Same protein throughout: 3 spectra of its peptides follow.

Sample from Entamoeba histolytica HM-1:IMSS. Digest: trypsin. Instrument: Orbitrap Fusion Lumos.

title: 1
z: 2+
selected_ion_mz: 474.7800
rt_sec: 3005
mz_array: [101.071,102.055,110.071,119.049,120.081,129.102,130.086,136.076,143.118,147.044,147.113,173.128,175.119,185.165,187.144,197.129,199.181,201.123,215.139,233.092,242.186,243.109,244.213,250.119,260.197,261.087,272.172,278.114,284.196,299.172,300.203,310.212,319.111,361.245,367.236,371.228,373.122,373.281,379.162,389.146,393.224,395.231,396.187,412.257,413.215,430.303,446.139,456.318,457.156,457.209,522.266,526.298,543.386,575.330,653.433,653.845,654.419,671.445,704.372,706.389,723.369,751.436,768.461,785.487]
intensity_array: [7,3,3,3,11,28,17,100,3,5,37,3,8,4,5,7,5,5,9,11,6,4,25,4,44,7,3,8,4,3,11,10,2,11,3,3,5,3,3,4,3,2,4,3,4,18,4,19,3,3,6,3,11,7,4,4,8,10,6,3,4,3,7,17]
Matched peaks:
136.076: immonium Y
260.197: y2
147.113: y1
129.102: y1-H2O
430.303: y4
785.487: y7
130.086: y1-NH3
543.386: y5
671.445: y6
278.114: b2
654.419: y6-NH3
101.071: immonium Q
768.461: y7-NH3
261.087: b2-NH3
242.186: y2-H2O
413.215: internal-NQLG
243.109: internal-NQ
284.196: internal-LGI
389.146: b3-NH3
250.119: a2
412.257: internal-QLGI
373.281: y3
299.172: internal-QLG
Matches: {"YNQLGIIK": 0.99}

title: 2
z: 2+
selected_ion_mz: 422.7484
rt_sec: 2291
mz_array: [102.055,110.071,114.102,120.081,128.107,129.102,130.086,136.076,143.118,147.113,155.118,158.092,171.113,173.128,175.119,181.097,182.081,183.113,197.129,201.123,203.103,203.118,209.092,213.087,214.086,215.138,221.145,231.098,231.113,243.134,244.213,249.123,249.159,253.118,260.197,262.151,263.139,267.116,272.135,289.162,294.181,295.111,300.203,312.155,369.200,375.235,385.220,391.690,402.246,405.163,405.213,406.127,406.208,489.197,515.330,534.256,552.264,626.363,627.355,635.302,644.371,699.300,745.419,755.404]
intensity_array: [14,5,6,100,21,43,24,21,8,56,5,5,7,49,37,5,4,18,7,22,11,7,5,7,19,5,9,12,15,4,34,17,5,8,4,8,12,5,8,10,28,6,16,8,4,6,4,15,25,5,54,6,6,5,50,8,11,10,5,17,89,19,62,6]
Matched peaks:
644.371: y5
745.419: y6
515.330: y4
173.128: a2
175.119: y1
402.246: y3
201.123: b2
183.113: b2-H2O
102.055: immonium E
289.162: y2
626.363: y5-H2O
312.155: b3-H2O
272.135: y2-NH3
158.092: y1-NH3
385.220: y3-NH3
Matches: {"VTELLNR": 0.99}

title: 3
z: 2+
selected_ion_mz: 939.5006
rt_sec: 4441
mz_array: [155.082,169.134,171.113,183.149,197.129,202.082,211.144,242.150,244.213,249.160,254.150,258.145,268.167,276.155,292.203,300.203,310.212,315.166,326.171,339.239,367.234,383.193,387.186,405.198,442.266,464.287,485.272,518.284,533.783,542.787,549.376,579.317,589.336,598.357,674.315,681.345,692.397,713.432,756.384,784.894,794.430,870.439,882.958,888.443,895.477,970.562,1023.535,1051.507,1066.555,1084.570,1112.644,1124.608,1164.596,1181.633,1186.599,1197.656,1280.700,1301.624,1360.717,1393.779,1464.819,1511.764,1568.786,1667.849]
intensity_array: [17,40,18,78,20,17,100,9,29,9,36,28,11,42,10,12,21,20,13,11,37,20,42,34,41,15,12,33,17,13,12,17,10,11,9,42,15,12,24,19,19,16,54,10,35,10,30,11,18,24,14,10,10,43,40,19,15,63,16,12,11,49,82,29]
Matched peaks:
211.144: b2
1568.786: y13
183.149: a2
1301.624: y10
882.958: y15++
1511.764: y12
387.186: y3-H2O
681.345: y5
276.155: y2
169.134: internal-PV-CO
1186.599: y9
367.234: b4
254.150: internal-PVG
895.477: y7
405.198: y3
518.284: y4
1023.535: y8
1667.849: y14
258.145: y2-H2O
756.384: y12++
1084.570: b10
310.212: b3
197.129: internal-PV
383.193: internal-GPID
784.894: y13++
794.430: y6
1197.656: b11
1066.555: b10-H2O
579.317: internal-PVGPID
155.082: internal-GP
1360.717: b12
692.397: b7
464.287: b5
326.171: internal-PID
339.239: a4
268.167: internal-GPI
292.203: b3-H2O
Matches: {"LPVGPIDYQTLYIEEK": 0.99}

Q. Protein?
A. Diaphanous protein, homolog 2, putative (EHI_197550, C4LVH1).

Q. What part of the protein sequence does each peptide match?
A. LPVGPIDYQTLYIEEK (303-318), YNQLGIIK (649-656), VTELLNR (883-889).

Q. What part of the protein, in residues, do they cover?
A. 3% coverage, from 31 of 986 residues.